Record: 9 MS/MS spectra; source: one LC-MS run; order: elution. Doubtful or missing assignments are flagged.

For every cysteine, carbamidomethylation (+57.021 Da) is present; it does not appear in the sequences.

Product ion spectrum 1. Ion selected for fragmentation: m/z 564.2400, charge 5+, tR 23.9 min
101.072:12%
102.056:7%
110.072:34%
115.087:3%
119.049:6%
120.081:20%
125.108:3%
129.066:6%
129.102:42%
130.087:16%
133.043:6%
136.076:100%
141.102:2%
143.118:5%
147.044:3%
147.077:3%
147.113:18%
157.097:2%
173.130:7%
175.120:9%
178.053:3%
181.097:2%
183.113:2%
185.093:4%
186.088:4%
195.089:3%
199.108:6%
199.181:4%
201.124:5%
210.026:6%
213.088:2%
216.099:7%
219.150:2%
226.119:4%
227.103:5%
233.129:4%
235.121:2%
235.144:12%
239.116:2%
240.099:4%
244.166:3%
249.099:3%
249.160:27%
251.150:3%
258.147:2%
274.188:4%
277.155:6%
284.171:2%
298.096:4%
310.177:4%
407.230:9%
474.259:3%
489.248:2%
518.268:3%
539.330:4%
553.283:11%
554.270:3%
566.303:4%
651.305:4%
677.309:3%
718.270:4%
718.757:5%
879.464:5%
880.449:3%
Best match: YLYVCHYCHEGN[Deamidated]DPETKNEPYK
Estimated confidence: 60%
Other candidates: YLYVCHYCHEGNDPETKN[Deamidated]EPYK [20%]; YLYVCHYCHEGNDPETKNEPYK via the M+1 peak [10%]
Protein's organism: Homo sapiens | Measured neutral mass: 2816.164 Da
Marked peaks, taking the likeliest candidate: 102.056 is immonium E, 110.072 is immonium H, 129.102 is y1-18, 130.087 is y1-17, 133.043 is immonium C(cam), 136.076 is immonium Y, 147.077 is y2-17^2, 147.113 is y1, 185.093 is DP-28 internal, 199.108 is PE-28 internal, 213.088 is DP internal, 227.103 is PE internal, 249.160 is a2, 277.155 is b2, 298.096 is CH internal, 310.177 is y2, 407.230 is y3, 518.268 is y4-18, 553.283 is y9^2, 879.464 is y7

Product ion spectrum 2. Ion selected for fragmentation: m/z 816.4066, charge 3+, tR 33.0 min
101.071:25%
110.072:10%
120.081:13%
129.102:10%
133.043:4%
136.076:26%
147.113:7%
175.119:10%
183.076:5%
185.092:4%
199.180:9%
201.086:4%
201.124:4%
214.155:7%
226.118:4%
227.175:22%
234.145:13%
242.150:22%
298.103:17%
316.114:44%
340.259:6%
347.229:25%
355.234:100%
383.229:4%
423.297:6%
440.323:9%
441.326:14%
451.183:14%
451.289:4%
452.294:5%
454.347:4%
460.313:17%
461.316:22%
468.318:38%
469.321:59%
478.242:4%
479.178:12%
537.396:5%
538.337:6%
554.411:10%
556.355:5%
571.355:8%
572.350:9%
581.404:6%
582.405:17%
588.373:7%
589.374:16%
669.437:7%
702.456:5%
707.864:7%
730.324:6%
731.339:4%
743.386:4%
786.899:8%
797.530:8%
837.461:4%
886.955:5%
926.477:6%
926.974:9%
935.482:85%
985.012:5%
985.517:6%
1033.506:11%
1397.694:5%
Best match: [Acetyl]-ASDYVPSLSAPQRPPGTTQNYR
Estimated confidence: 90%
Molecular formula: C106H163N31O36 | Protein's organism: Homo sapiens | Measured neutral mass: 2446.198 Da
Marked peaks: 101.071 is immonium Q, 136.076 is immonium Y, 175.119 is y1, 183.076 is b2-18, 201.086 is b2, 298.103 is b3-18, 316.114 is b3, 451.183 is a4, 479.178 is b4, 743.386 is y13^2, 786.899 is y14^2, 886.955 is y16^2, 926.477 is y17-18^2, 926.974 is y17-17^2, 935.482 is y17^2, 985.012 is y18^2, 985.517 is y18^2 iso1, 1033.506 is y9

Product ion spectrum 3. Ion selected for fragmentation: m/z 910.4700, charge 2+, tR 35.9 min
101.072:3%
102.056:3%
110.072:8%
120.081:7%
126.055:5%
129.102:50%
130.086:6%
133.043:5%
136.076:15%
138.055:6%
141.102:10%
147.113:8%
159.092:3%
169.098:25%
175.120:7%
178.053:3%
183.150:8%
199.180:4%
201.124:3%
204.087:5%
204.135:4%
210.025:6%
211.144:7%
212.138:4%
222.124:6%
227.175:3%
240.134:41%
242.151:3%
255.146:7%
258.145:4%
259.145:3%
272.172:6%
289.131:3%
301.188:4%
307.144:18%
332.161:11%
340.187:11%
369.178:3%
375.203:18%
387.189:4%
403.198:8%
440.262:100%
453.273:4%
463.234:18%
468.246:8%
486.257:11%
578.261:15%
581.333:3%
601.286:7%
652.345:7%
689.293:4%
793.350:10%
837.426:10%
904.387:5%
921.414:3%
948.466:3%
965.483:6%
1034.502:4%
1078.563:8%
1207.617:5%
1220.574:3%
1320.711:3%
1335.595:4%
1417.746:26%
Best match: APAYPLELQGQPDPAPR
Estimated confidence: 99%
Molecular formula: C82H126N22O25 | Protein's organism: Homo sapiens | Measured neutral mass: 1818.925 Da
Marked peaks: 101.072 is immonium Q, 102.056 is immonium E, 136.076 is immonium Y, 141.102 is a2, 169.098 is b2, 175.120 is y1, 183.150 is PL-28 internal, 211.144 is PL internal, 212.138 is a3, 222.124 is b3-18, 240.134 is b3, 242.151 is LQ internal, 255.146 is y2-17, 272.172 is y2, 332.161 is PAY internal, 340.187 is PLE internal, 375.203 is a4, 403.198 is b4, 440.262 is y4, 453.273 is PLEL internal, 581.333 is PLELQ internal, 652.345 is y6, 837.426 is y8, 948.466 is y9-17, 965.483 is y9, 1078.563 is y10, 1207.617 is y11, 1320.711 is y12, 1417.746 is y13

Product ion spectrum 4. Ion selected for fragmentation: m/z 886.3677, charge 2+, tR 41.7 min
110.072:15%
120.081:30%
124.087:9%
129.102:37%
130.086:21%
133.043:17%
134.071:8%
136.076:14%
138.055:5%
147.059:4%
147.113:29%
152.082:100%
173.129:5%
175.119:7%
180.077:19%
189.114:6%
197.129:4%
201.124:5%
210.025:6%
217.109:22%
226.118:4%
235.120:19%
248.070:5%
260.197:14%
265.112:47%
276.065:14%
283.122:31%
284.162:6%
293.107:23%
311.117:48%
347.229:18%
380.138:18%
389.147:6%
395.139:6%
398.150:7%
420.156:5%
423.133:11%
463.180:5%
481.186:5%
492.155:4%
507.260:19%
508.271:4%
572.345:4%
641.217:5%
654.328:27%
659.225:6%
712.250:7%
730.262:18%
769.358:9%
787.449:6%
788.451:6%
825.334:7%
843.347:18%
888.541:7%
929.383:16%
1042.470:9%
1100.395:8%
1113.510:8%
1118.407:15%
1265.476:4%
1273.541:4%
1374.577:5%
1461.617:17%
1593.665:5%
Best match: [Acetyl]-HMSTCALCDFCSLK
Estimated confidence: 99%
Molecular formula: C72H114N20O24S4 | Protein's organism: Homo sapiens | Measured neutral mass: 1770.721 Da
Marked peaks: 110.072 is immonium H, 120.081 is immonium F, 129.102 is y1-18, 130.086 is y1-17, 133.043 is immonium C(cam), 147.113 is y1, 152.082 is a1, 173.129 is SL-28 internal, 180.077 is b1, 201.124 is SL internal, 248.070 is CS internal, 260.197 is y2, 276.065 is CD internal, 283.122 is a2, 293.107 is b2-18, 311.117 is b2, 347.229 is y3, 380.138 is b3-18, 389.147 is LCD internal, 395.139 is FCS internal, 398.150 is b3, 420.156 is STCA internal, 423.133 is CDF internal, 481.186 is b4-18, 507.260 is y4, 641.217 is b5-18, 654.328 is y5, 659.225 is b5, 712.250 is b6-18, 730.262 is b6, 769.358 is y6, 825.334 is b7-18, 843.347 is b7, 929.383 is y7, 1042.470 is y8, 1100.395 is b9-18, 1113.510 is y9, 1118.407 is b9, 1265.476 is b10, 1273.541 is y10, 1374.577 is y11, 1461.617 is y12

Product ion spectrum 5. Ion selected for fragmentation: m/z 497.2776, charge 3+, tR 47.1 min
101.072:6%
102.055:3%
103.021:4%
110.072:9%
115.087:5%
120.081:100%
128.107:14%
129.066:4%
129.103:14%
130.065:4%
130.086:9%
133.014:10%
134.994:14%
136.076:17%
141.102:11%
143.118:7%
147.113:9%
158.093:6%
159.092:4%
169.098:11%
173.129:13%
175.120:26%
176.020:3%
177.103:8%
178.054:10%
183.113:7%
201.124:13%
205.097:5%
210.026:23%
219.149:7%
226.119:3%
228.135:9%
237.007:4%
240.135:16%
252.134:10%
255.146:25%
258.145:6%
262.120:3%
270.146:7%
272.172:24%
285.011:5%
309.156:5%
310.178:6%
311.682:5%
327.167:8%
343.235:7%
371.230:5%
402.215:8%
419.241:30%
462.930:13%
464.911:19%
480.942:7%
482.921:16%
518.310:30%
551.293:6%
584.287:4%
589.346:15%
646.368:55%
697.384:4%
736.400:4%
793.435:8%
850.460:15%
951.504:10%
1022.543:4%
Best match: VTGLPATGFGAVFPR
Estimated confidence: 99%
Molecular formula: C70H108N18O18 | Protein's organism: Homo sapiens | Measured neutral mass: 1488.811 Da
Marked peaks: 101.072 is GA-28 internal, 120.081 is immonium F, 129.066 is GA internal, 141.102 is PA-28 internal, 158.093 is y1-17, 169.098 is PA internal, 173.129 is a2, 175.120 is y1, 177.103 is GF-28 internal, 183.113 is b2-18, 201.124 is b2, 205.097 is GF internal, 228.135 is GAV internal, 240.135 is b3-18, 252.134 is PAT-18 internal, 255.146 is y2-17, 258.145 is b3, 262.120 is GFG internal, 270.146 is PAT internal, 272.172 is y2, 327.167 is PATG internal, 343.235 is a4, 371.230 is b4, 402.215 is y3-17, 419.241 is y3, 518.310 is y4, 551.293 is y11-18^2, 589.346 is y5, 646.368 is y6, 697.384 is b8, 793.435 is y7, 850.460 is y8, 951.504 is y9, 1022.543 is y10

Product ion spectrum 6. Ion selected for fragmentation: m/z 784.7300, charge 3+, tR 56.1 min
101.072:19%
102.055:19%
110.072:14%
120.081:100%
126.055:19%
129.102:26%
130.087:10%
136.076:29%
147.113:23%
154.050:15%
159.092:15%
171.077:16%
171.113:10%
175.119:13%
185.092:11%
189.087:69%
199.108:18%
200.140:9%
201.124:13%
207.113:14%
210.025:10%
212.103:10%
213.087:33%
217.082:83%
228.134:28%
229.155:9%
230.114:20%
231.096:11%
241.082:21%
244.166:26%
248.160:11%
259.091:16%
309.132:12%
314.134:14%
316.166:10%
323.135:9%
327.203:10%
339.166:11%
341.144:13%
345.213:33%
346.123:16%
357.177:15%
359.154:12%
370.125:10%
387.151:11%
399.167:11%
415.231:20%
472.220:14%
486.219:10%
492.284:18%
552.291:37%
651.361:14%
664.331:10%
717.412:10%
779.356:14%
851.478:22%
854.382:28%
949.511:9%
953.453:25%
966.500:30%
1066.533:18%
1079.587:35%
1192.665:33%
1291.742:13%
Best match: SEETQEEVQVLLDSLVHGNPK via the M+1 peak
Estimated confidence: 90%
Molecular formula: C100H163N27O38 | Protein's organism: Homo sapiens | Measured neutral mass: 2351.168 Da (M+1 peak)
Marked peaks: 101.072 is immonium Q, 102.055 is immonium E, 110.072 is immonium H, 129.102 is y1-18, 130.087 is y1-17, 147.113 is y1, 189.087 is a2, 217.082 is b2, 244.166 is y2, 309.132 is HGN internal, 327.203 is VQV internal, 339.166 is EVQ-18 internal, 341.144 is ETQ-18 internal, 346.123 is b3, 357.177 is EVQ internal, 359.154 is ETQ internal, 387.151 is QEE internal, 415.231 is y4, 486.219 is QEEV internal, 552.291 is y5, 651.361 is y6, 851.478 is y8, 966.500 is y9, 1079.587 is y10, 1192.665 is y11, 1291.742 is y12

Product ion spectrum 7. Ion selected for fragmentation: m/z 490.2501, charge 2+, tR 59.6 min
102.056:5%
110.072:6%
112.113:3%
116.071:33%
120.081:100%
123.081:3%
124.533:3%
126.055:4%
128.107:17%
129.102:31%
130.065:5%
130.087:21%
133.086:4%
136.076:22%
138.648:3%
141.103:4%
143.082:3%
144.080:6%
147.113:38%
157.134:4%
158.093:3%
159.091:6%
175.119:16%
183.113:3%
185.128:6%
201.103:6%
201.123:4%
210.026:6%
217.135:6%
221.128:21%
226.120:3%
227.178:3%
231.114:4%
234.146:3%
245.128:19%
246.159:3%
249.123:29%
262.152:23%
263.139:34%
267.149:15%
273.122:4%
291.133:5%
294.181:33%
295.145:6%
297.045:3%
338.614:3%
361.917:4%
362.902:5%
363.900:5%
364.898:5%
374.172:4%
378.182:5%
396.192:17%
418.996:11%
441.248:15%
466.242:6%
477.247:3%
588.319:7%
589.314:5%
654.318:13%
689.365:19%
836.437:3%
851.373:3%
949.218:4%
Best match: [Acetyl]-TFTFFFK
Estimated confidence: 99%
Molecular formula: C52H66N8O11 | Protein's organism: Homo sapiens | Measured neutral mass: 978.486 Da
Marked peaks: 116.071 is a1, 120.081 is immonium F, 129.102 is y1-18, 130.087 is y1-17, 147.113 is y1, 221.128 is FT-28 internal, 231.114 is FT-18 internal, 249.123 is FT internal, 263.139 is a2, 267.149 is FF-28 internal, 273.122 is b2-18, 291.133 is b2, 294.181 is y2, 295.145 is FF internal, 374.172 is b3-18, 378.182 is FTF-18 internal, 396.192 is FTF internal, 441.248 is y3, 588.319 is y4, 689.365 is y5, 836.437 is y6

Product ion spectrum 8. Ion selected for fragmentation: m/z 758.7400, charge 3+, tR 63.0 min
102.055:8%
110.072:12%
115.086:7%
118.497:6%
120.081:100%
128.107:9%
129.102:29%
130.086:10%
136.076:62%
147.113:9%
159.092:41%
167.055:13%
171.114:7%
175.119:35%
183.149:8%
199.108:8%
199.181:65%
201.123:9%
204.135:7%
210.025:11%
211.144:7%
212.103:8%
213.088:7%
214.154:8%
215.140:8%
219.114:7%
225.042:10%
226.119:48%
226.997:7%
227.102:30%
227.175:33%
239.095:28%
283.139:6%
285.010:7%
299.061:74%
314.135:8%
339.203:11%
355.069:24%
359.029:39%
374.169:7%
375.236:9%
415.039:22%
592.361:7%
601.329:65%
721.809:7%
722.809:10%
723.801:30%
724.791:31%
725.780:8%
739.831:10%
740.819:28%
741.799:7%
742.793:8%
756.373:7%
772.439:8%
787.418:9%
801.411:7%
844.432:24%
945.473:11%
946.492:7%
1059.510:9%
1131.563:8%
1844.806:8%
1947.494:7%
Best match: LLGGVFAPQIFANTGWPESIR via the M+1 peak
Estimated confidence: 85%
Other candidates: other [15%]
Molecular formula: C107H161N27O28 | Protein's organism: Homo sapiens | Measured neutral mass: 2273.198 Da (M+1 peak)
Marked peaks: 102.055 is immonium E, 120.081 is immonium F, 159.092 is immonium W, 175.119 is y1, 199.181 is a2, 227.175 is b2, 314.135 is PES internal, 339.203 is PQI internal, 375.236 is y3, 601.329 is y5, 787.418 is y6, 844.432 is y7, 945.473 is y8, 1059.510 is y9

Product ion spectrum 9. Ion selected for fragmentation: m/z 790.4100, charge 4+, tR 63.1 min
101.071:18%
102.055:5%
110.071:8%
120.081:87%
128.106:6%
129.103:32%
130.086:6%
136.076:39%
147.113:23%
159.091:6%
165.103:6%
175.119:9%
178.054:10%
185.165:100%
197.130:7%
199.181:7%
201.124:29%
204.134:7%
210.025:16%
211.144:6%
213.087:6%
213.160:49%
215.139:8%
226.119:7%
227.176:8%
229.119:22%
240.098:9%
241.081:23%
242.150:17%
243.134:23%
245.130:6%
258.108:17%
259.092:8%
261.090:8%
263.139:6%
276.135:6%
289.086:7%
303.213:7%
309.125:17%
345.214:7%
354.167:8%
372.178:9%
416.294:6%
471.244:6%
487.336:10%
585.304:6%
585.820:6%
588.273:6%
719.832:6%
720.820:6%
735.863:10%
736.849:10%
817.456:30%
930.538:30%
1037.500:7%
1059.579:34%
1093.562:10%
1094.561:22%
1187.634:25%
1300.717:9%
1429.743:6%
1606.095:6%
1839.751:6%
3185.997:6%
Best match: LVEEQEN[Deamidated]KFQAAVLEELQELSNEALRK
Estimated confidence: 45%
Other candidates: LVEEQENKFQ[Deamidated]AAVLEELQELSNEALRK [25%]; LVEEQ[Deamidated]ENKFQAAVLEELQELSNEALRK [20%]; other [10%]
These differ only in where the modification sits.
Protein's organism: Homo sapiens | Measured neutral mass: 3157.611 Da
Marked peaks, taking the likeliest candidate: 101.071 is immonium Q, 102.055 is immonium E, 120.081 is immonium F, 129.103 is y1-18, 130.086 is y1-17, 147.113 is y1, 185.165 is a2, 201.124 is LS internal, 213.160 is b2, 215.139 is LE-28 internal, 229.119 is VE internal, 240.098 is EQ-18 internal, 241.081 is EE-18 internal, 242.150 is LQ internal, 243.134 is LE internal, 258.108 is EQ internal, 259.092 is EE internal, 276.135 is FQ internal, 303.213 is y2, 354.167 is LEE-18 internal, 372.178 is LEE internal, 416.294 is y3, 471.244 is b4, 487.336 is y4, 735.863 is b13-17^2, 817.456 is y7, 930.538 is y8, 1059.579 is y9, 1187.634 is y10, 1300.717 is y11, 1429.743 is y12

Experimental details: Organism: Homo sapiens. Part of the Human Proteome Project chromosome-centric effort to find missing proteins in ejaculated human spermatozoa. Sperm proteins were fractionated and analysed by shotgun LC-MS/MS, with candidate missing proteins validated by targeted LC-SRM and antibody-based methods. Sample conditions: material: ejaculated spermatozoa. Protease for the digest: trypsin. Fragmentation mode: HCD.